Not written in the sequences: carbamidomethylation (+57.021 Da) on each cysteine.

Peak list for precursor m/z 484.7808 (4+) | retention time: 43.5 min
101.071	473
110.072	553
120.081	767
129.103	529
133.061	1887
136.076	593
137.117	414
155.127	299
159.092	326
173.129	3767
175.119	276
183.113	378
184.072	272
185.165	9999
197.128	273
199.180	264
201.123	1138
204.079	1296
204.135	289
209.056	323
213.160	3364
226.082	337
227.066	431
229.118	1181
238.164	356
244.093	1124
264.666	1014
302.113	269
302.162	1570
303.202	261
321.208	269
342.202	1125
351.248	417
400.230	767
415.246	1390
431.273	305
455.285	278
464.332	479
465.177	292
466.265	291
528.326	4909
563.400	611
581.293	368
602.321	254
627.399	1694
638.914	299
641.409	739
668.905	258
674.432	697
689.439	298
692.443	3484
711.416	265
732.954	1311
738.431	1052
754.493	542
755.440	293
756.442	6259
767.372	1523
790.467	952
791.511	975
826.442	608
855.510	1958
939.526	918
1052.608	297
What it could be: {"DQLDSTGRPLVILPQRK": "99%"}
Modified residues: none | Calculated monoisotopic mass: 1935.0902 Da | Explained intensity: 19% | Protein match: Transcription termination factor 2 (TTF2, Q9UNY4) | Organism: Homo sapiens | Residues the ladder does not order: D1-Q2, G7-V11, Q15-K17
Annotation: 431.273 = y(3), 528.326 = y(4), 264.666 = y(4)^2, 641.409 = y(5), 321.208 = y(5)^2, 754.493 = y(6), 638.914 = y(11)^2, 689.439 = y(12)^2, 732.954 = y(13)^2, 790.467 = y(14)^2, 244.093 = b(2), 129.103 = y(1)-H2O, 226.082 = b(2)-H2O, 227.066 = b(2)-NH3, 101.071 = imm Q

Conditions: Taxon: Homo sapiens. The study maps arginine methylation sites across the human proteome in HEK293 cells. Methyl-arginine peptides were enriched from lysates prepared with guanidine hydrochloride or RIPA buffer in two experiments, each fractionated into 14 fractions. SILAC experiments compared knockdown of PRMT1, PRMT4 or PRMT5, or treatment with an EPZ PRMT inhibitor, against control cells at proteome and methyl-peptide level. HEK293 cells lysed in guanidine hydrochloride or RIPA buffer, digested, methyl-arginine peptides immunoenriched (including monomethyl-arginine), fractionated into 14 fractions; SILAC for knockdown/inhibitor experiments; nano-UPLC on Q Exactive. Sample details: strain: HEK293; material: cells; method: SILAC labelling; fraction: 04. The peptides result from digestion with trypsin. Precursor fragmentation: HCD.